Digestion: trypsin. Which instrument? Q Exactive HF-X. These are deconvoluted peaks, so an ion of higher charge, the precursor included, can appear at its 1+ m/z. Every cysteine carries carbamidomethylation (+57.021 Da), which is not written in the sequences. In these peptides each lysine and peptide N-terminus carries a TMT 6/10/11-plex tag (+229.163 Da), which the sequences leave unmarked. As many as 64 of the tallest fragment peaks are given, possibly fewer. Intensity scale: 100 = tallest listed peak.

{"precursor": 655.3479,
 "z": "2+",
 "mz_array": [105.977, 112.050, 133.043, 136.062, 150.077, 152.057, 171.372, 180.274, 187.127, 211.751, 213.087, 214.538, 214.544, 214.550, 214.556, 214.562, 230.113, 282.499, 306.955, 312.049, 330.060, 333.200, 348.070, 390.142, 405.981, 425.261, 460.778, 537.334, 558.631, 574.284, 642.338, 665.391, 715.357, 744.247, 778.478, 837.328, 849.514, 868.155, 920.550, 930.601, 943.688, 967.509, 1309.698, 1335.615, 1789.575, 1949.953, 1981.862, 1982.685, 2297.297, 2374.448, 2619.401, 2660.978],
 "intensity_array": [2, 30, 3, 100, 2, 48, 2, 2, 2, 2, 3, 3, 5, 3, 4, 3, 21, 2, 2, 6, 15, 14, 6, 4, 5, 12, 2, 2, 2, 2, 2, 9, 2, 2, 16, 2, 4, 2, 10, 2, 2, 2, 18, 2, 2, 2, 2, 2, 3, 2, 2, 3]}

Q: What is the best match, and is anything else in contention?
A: GHLQIAACPN
How sure: 99%

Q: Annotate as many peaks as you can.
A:
immonium C(cam)	133.04
y2-17	213.09
y2	230.11
y3	390.14
b6^2+	425.26
b7^2+	460.78
b3	537.33
b4	665.39
b5	778.48
b6	849.51
b7	920.55

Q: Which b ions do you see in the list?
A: b3, b4, b5, b6 and b7.

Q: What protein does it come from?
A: Superoxide dismutase [Mn], mitochondrial (SOD2, P04179), residues 157 to 166.

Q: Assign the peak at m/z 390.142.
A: m/z 390.142 represents y3, namely the last 3 residues (CPN), charge 1+.